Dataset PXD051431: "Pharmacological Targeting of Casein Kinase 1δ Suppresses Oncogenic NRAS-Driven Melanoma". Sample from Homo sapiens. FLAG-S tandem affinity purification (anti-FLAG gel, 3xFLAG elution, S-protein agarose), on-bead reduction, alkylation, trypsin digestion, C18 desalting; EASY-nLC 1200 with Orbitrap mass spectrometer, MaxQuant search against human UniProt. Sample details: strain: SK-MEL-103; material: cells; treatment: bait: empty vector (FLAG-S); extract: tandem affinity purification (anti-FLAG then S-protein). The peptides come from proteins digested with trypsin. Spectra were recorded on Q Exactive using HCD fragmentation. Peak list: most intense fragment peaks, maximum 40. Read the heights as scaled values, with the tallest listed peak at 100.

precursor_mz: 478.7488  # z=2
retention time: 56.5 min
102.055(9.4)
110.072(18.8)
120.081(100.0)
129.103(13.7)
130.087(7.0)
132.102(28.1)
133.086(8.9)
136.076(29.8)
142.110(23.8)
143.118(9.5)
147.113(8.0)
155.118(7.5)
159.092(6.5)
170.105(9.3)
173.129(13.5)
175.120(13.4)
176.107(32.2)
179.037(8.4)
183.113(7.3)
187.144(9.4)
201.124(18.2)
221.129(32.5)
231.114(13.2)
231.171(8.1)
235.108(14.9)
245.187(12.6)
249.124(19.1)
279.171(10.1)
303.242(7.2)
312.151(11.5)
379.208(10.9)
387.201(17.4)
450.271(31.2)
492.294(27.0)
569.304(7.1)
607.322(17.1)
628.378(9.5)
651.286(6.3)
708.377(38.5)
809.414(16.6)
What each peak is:
Imm-F 120.081
y1 175.120
a2 221.129
b2-H2O 231.114
b2 249.124
y3 379.208
y4 492.294
y5 607.322
y6 708.377
y7 809.414
Putative peptide: FTTDLFGR (prob. 99%)
Modified residues: none | Theoretical neutral mass: 955.4763 Da | Error: +7.0 ppm | Share of listed intensity explained: 42% | Bond coverage: 6 of 7 | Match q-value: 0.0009 | Protein's organism: Homo sapiens